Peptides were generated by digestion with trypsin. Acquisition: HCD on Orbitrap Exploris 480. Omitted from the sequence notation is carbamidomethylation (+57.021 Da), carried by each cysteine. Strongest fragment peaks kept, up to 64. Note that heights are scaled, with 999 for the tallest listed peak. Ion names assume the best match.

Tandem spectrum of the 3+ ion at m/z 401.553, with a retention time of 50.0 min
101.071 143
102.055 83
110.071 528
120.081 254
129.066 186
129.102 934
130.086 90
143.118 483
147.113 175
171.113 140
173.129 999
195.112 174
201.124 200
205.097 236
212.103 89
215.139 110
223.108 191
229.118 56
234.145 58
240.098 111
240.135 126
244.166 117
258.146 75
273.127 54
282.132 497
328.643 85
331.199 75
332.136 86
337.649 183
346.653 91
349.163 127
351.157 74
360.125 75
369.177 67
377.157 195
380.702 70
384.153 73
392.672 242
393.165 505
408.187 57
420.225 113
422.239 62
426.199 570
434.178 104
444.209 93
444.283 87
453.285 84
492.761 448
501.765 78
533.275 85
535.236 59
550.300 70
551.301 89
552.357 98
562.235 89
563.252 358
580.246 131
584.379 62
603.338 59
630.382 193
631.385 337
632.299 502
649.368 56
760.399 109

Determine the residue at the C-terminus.
The residue is lysine (K).

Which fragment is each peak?
173.13  a2
129.10  y1-H2O
632.30  y5
492.76  y8-H2O(2+)
201.12  b2
147.11  y1
420.23  y3
760.40  y6
130.09  y1-NH3
551.30  y9(2+)
102.06  E immonium
501.77  y8(2+)
380.70  y6(2+)
234.15  y2

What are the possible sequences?
TVELKPDWSK
Probability correct: 0.99
Apparently also in the isolation window: NKPLVVQFQK/3 at m/z 400.91, with y3 422.24, b4 453.29, y4 550.30, y5 649.37